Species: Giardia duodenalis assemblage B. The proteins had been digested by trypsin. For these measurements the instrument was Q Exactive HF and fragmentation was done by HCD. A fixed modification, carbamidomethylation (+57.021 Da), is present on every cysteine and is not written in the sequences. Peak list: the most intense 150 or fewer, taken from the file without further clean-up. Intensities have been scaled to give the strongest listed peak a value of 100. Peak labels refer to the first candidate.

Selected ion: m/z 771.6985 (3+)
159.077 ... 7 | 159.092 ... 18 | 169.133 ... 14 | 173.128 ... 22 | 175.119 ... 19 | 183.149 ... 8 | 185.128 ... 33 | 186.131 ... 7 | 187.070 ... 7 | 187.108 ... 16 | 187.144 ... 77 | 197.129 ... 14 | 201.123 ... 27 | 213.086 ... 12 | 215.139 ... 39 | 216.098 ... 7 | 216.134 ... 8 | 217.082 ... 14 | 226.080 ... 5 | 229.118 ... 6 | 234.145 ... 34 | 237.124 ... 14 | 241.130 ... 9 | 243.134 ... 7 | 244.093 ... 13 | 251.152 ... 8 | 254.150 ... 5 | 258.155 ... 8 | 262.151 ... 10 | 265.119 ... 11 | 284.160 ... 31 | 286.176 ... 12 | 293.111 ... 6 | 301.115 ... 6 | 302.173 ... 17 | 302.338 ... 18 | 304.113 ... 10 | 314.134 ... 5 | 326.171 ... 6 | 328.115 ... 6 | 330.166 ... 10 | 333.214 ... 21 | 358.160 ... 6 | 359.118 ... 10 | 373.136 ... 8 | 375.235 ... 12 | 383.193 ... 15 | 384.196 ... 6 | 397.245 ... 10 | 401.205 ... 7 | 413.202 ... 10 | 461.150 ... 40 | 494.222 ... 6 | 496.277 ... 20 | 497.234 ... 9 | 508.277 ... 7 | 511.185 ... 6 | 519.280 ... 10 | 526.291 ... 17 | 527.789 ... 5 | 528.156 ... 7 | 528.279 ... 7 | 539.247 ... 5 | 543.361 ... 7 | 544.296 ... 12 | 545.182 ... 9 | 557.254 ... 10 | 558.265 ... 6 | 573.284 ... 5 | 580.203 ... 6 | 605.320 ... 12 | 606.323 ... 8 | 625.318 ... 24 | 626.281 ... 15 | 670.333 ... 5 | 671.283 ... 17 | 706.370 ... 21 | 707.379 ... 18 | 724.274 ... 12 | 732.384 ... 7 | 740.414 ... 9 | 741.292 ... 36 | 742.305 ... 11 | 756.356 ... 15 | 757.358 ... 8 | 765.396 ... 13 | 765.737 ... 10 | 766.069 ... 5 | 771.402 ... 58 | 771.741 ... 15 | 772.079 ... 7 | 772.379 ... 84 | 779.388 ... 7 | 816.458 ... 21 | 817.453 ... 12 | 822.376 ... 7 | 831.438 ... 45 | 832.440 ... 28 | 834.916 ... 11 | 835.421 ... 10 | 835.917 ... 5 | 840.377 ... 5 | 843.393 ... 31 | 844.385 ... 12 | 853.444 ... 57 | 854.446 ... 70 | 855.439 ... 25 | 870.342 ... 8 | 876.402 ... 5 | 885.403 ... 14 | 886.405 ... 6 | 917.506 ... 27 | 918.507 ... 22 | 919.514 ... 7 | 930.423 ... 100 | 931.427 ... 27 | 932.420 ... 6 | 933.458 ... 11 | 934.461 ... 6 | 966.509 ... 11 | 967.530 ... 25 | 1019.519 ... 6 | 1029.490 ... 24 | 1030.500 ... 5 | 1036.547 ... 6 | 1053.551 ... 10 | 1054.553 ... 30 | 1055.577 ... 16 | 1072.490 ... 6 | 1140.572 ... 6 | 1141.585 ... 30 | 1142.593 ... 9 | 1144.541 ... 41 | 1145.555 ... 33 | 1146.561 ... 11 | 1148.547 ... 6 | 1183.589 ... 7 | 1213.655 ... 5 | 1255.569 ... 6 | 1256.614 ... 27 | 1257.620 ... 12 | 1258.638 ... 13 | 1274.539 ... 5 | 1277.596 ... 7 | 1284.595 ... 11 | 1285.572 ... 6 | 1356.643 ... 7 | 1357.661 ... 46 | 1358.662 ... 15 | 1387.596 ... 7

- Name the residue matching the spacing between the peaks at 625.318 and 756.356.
  Peak-to-peak difference 131.038; matches methionine (M), residue mass 131.040.

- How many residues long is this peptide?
  The peptide has 21 residues.

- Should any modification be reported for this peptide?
  No reportable modification.

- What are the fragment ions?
  234.145: y2 +SK | 333.214: y3 +V | 496.277: y4 +Y | 625.318: y5 +E | 756.356: y6 +M | 843.393: y7 +S | 930.423: y8 +S | 1029.490: y9 +V | 1387.596: y12 +NED | 885.403: y16^2+ | 215.139: b2 +TL | 302.173: b3 +S | 544.296: b5 +IE | 740.414: b7 +PV | 1284.595: b12 | 216.134: y2-H2O | 1255.569: y11-H2O | 876.402: y16-H2O^2+ | 197.129: b2-H2O | 284.160: b3-H2O | 397.245: b4-H2O | 526.291: b5-H2O | 187.144: a2 | 254.150: internal PVG | 301.115: internal GEN | 326.171: internal EPV | 330.166: internal SIE | 359.118: internal NED | 373.136: internal ENE | 383.193: internal EPVG | 497.234: internal PVGEN | 511.185: internal SMEY | 626.281: internal PVGENE | 384.196: internal EPVG M+1 | 757.358: y6 M+1 | 931.427: y8 M+1 | 1030.500: y9 M+1

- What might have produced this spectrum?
  TLSIEPVGENEDVSSMEYVSK
Certainty: firm